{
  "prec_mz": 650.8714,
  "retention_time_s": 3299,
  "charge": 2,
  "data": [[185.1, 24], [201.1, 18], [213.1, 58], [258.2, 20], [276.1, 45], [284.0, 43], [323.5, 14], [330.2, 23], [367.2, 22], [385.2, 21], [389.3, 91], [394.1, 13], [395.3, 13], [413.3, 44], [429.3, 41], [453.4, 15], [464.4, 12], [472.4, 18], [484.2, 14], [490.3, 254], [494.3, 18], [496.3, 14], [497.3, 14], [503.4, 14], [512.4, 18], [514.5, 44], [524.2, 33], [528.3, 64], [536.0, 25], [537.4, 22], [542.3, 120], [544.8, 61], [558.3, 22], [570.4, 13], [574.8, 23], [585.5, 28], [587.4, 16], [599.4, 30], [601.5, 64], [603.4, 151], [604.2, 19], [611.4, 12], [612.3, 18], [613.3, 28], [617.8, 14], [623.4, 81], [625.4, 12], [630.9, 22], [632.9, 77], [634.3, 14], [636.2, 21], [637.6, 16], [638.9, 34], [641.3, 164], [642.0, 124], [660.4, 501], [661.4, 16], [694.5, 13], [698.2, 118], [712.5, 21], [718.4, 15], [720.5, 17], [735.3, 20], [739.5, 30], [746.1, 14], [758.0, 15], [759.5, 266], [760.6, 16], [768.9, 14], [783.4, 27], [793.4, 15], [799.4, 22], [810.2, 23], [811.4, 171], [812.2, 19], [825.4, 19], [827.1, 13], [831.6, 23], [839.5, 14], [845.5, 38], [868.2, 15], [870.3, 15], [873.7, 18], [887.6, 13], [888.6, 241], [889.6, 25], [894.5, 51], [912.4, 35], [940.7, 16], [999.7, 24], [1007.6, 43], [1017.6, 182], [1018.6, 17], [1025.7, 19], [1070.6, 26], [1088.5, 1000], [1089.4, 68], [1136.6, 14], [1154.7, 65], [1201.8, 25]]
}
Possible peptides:
1. VIAEEVGLTLEK, probability 0.99
Theoretical neutral mass: 1299.7286 Da; Bonds covered: 11 of 11; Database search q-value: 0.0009; Order not shown by the fragments: none
Peak annotations: 1088.5 = y10, 660.4 = y6, 759.5 = y7, 490.3 = y4, 888.6 = y8, 1017.6 = y9, 811.4 = b8, 641.3 = b6, 603.4 = y5, 642.0 = precursor-H2O++, 542.3 = b5, 698.2 = b7, 389.3 = y3, 623.4 = b6-H2O, 1089.4 = y10 iso1, 1154.7 = b11, 601.5 = y11++, 544.8 = y10++, 213.1 = b2, 894.5 = b9-H2O, 276.1 = y2, 413.3 = b4, 1007.6 = b10-H2O, 912.4 = b9, 524.2 = b5-H2O, 613.3 = a6, 1070.6 = y10-H2O, 1201.8 = y11, 889.6 = y8 iso1, 185.1 = a2, 385.2 = a4, 1018.6 = y9 iso1, 760.6 = y7 iso1, 661.4 = y6 iso1

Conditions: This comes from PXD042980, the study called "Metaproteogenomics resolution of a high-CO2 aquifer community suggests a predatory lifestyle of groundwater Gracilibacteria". The sample: organism: groundwater microbial community; material: filtered groundwater biomass; setting: high-CO2 cold-water geyser groundwater; extract: SDS protein extract, in-gel tryptic digest. The protein sample was treated with trypsin for digestion. Which instrument and fragmentation? LTQ Orbitrap Elite and CID. The fragment scans are low resolution (about ±0.5 m/z).